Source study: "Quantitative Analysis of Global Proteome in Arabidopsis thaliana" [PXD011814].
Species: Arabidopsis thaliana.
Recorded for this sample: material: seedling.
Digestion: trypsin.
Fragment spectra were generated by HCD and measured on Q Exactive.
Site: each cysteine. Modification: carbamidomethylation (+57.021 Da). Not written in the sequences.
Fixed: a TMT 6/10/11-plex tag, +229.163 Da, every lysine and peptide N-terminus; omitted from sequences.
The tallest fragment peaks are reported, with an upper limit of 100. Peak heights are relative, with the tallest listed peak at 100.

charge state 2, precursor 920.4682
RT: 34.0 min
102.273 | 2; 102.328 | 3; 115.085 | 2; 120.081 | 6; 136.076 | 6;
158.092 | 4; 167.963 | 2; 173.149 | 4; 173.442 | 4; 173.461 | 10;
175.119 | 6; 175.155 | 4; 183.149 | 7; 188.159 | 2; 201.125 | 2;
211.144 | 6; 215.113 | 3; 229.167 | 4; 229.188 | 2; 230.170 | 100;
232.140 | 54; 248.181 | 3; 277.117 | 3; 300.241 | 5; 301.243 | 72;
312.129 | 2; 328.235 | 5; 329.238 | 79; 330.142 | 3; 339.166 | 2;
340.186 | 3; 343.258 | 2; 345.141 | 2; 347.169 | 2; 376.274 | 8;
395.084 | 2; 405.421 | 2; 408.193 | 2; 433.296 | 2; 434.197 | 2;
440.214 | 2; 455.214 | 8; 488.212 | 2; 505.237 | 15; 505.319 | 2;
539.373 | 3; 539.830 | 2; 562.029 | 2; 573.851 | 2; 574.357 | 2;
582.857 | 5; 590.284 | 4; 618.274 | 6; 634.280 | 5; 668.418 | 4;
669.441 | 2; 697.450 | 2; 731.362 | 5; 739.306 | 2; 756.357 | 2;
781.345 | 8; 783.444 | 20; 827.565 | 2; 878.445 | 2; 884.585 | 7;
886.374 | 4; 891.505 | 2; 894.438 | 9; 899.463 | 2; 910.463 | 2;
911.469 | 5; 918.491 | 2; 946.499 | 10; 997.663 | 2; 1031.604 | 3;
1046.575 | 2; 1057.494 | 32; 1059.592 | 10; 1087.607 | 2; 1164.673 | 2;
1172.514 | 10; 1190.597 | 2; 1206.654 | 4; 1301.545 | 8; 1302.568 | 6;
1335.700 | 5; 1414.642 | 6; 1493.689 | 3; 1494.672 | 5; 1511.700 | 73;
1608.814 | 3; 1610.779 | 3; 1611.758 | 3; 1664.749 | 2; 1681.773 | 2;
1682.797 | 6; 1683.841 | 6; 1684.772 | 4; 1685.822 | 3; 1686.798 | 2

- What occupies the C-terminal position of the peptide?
  R, arginine.

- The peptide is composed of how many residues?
  Its length is 14 residues.

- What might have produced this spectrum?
  VPLEDYLFEASDGR (confidence 99%)

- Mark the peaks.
  120.08,immonium F
136.08,immonium Y
158.09,y1-NH3
175.12,y1
183.15,internal PL-CO
211.14,internal PL
215.11,y2-NH3
230.17,whole tag
232.14,y2
277.12,internal FE
301.24,a1
329.24,b1
330.14,y3-NH3
340.19,internal PLE
347.17,y3
434.20,y4
455.21,internal PLED
488.21,y5-NH3
505.24,y5
539.37,b3
618.27,internal PLEDY
634.28,y6
668.42,b4
731.36,internal PLEDYL
756.36,y13^2
781.35,y7
783.44,b5
894.44,y8
911.47,parent-H2O^2
946.50,b6
1057.49,y9
1059.59,b7
1172.51,y10
1206.65,b8
1301.55,y11
1335.70,b9
1414.64,y12
1493.69,y13-H2O
1494.67,y13-NH3
1511.70,y13
1608.81,b12